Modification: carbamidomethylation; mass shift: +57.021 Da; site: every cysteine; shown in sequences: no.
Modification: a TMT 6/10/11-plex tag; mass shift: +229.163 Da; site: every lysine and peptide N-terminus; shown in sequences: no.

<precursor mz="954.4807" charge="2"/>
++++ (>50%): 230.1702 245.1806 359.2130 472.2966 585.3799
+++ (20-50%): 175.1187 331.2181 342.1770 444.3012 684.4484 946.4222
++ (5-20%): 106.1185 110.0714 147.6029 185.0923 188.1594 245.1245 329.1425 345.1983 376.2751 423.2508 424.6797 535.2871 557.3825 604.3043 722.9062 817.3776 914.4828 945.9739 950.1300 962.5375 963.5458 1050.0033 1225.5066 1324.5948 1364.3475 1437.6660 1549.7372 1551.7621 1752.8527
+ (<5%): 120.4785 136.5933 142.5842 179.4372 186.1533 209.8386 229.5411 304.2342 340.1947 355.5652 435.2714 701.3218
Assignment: EIIVYDENTNEPSR, probability 0.99
Theoretical neutral mass: 1906.9475 Da
Error: -0.4 ppm
Share of listed intensity explained: 68%
Backbone bonds with an ion: 7 of 13
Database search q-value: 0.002
Protein: Dual specificity protein phosphatase 10 (Dusp10, Q9ESS0)
Order taken from the database: Y5-D6, N8-S13
Marked peaks: 175.1187: y_1+; 185.0923: PS internal; 230.1702: cleaved tag; 245.1245: y_2-NH3+; 331.2181: a_1+; 342.1770: y_3-NH3+; 359.2130: b_1+; 444.3012: a_2+; 472.2966: b_2+; 557.3825: a_3+; 585.3799: b_3+; 684.4484: b_4+; 817.3776: y_7+; 945.9739: prec-NH3++; 946.4222: y_8+; 962.5375: b_6+; 963.5458: b_6+ isotope

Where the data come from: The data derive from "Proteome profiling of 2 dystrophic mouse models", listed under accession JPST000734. Organism of origin: Mus musculus. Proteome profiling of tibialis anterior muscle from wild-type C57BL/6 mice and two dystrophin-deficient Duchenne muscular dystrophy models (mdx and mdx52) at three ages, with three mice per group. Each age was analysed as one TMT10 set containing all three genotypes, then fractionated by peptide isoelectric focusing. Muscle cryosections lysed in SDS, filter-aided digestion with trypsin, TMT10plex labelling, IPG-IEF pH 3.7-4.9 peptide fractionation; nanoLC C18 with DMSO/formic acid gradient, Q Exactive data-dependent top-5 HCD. The sample: strain: C57BL/6 background; material: tibialis anterior muscle; health: mixed: healthy and Duchenne muscular dystrophy models; time: 16 weeks of age; multiplexed genotypes: wild type, mdx, mdx52 (3 mice each); fraction: IEF fraction 13. Digestion was done with trypsin. Tandem mass spectra were obtained on Q Exactive by means of HCD fragmentation.